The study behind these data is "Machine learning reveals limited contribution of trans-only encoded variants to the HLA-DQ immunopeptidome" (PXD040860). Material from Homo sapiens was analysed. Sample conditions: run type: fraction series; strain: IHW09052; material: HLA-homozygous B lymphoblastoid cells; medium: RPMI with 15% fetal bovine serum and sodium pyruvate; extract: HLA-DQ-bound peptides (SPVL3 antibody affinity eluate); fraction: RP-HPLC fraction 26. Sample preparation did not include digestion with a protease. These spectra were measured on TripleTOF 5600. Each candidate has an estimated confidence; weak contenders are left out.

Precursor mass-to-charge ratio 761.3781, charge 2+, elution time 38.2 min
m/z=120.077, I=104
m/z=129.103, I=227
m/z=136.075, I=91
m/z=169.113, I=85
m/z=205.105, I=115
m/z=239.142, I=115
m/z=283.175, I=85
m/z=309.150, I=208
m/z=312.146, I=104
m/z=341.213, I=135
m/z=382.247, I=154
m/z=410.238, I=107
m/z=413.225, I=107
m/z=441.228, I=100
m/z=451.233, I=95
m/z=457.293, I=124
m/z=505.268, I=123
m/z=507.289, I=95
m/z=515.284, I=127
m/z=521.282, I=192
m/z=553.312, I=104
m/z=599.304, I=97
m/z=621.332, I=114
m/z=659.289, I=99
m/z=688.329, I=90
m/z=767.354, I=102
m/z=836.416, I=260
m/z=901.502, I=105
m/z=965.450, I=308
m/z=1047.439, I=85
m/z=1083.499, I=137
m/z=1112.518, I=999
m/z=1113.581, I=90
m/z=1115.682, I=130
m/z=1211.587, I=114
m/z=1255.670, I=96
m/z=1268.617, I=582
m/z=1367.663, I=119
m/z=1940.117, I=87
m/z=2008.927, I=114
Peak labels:
| m/z | ion |
|---|---|
| 521.28 | y5 |
| 836.42 | y7 |
| 965.45 | y8 |
| 1112.52 | y9 |
| 1211.59 | y10 |
| 1268.62 | y11 |
| 1367.66 | y12 |
| 410.24 | b5 |
| 382.25 | a5 |
Peptide call: GPVGVFEWEAFARG 0.99
Modified residues: none; Formula: C72H100N18O19; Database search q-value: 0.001; Source protein: Phosphoglycerate kinase 1 (PGK1, P00558); Protein's organism: Homo sapiens; Neutral mass: 1520.742 Da; Stretches of unproven order: G1-P2, W8-E9, A10-G14